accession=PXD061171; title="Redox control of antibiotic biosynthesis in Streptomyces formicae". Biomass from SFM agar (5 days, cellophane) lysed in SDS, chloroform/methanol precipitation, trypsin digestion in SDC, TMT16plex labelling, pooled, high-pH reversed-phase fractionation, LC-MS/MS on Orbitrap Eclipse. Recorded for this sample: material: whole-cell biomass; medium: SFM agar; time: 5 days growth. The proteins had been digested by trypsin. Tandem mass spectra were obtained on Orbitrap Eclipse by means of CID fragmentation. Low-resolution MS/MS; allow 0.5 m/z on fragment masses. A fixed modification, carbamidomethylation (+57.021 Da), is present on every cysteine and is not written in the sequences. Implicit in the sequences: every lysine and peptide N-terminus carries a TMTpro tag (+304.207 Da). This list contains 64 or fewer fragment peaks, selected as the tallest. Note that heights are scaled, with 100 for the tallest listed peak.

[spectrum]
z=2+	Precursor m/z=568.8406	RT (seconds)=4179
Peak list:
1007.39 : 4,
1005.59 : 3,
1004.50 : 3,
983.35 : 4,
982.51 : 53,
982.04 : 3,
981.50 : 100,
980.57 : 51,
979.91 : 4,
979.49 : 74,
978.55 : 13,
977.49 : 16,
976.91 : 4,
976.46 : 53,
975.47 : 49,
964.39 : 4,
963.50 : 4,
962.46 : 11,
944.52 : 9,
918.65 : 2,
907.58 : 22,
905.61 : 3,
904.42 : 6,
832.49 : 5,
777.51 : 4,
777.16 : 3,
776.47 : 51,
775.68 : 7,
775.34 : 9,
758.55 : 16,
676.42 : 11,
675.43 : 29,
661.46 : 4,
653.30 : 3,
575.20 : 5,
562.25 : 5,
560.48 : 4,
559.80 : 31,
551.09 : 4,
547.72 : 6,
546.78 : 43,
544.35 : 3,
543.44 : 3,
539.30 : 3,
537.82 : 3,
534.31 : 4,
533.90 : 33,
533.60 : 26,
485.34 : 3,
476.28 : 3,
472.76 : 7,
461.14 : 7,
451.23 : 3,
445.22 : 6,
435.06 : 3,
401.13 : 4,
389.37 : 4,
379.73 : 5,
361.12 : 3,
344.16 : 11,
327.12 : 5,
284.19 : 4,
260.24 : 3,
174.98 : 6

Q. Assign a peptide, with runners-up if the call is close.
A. GVTLTWR (prob. 0.99)

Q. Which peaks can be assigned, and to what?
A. {"174.98": "y1", "344.16": "y2-NH3", "361.12": "y2", "445.22": "y3-NH3", "461.14": "b2", "534.31": "a3", "544.35": "b3-H2O", "559.80": "p-H2O(2+)", "562.25": "b3", "575.20": "y4", "675.43": "b4", "758.55": "b5-H2O or y6-NH3", "775.34": "y6", "776.47": "b5", "944.52": "b6-H2O", "962.46": "b6", "963.50": "b6 iso1"}

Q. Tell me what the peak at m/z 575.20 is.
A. Ion: y4. m/z: 575.20. Corresponds to the last 4 residues (LTWR), charge 1+.

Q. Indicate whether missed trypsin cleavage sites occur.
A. No missed cleavages.

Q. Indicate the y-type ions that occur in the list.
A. y1, y2, y4 and y6.

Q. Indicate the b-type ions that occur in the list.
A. b2, b3, b4, b5 and b6.